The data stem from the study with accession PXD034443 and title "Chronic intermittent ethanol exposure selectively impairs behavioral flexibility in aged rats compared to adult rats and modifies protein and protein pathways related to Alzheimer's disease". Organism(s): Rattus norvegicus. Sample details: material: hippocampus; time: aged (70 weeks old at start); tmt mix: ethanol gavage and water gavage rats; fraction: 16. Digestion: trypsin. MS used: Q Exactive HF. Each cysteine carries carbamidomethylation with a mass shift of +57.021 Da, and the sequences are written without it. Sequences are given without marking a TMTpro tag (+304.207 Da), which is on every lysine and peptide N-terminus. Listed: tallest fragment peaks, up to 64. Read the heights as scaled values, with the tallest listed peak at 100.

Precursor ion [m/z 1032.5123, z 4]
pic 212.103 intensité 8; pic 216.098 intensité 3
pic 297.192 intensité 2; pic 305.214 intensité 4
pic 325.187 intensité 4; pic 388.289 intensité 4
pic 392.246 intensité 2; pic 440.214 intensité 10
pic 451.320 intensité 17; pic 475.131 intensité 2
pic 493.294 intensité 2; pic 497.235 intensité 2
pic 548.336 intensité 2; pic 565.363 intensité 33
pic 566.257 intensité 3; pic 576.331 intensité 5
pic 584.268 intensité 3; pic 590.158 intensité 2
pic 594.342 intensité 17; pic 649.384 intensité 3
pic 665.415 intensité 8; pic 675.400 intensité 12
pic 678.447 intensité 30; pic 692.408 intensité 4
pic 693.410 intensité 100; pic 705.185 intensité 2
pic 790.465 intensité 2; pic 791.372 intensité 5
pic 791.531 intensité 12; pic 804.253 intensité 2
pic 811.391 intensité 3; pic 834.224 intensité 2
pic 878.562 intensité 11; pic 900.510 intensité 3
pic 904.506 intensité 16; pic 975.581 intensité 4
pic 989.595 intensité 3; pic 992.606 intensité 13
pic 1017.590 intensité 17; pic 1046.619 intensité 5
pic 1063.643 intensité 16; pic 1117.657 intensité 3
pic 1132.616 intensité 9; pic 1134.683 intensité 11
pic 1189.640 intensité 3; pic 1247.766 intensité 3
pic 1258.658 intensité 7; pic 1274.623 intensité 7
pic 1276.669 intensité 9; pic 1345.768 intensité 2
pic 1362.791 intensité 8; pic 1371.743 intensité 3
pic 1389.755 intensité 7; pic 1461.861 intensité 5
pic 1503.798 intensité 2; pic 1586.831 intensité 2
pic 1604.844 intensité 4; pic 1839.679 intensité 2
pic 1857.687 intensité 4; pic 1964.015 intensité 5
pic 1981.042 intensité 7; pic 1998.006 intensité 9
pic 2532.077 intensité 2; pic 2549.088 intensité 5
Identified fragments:
m/z 212.103: int PN
m/z 216.098: int NT
m/z 305.214: whole tag
m/z 325.187: int PNI
m/z 392.246: b1
m/z 440.214: int PNID
m/z 451.320: y1
m/z 475.131: int EDDD
m/z 493.294: b2
m/z 497.235: int PNIDG
m/z 548.336: y2-17
m/z 565.363: y2
m/z 576.331: b3-18
m/z 584.268: int PNIDGS
m/z 594.342: b3
m/z 665.415: a4
m/z 675.400: b4-18
m/z 678.447: y3
m/z 693.410: b4
m/z 790.465: b5
m/z 791.531: y4
m/z 878.562: y5
m/z 904.506: b6
m/z 975.581: y6-17
m/z 989.595: a7
m/z 992.606: y6
m/z 1017.590: b7
m/z 1046.619: y7-17
m/z 1063.643: y7
m/z 1117.657: y8-17
m/z 1132.616: b8
m/z 1134.683: y8
m/z 1189.640: b9
m/z 1247.766: y9
m/z 1258.658: b10-18
m/z 1276.669: b10
m/z 1345.768: y10-17
m/z 1362.791: y10
m/z 1371.743: b11-18
m/z 1389.755: b11
m/z 1461.861: y11
m/z 1503.798: b12
m/z 1586.831: b13-18
m/z 1604.844: b13
m/z 2549.088: b21-18
Assignment: STTVPNIDGSLNTEEDDDEDDVVDLAANSLLNK
Match probability: 0.99
Other contenders: none close
Mods: only the fixed ones | Error: -0.2 ppm | Protein match: ATP-dependent RNA helicase DDX25 (Ddx25, Q9QY16) | Protein positions: 37-69 | Neutral mass: 4126.020 Da | Residues whose order the peaks leave open: E14-V22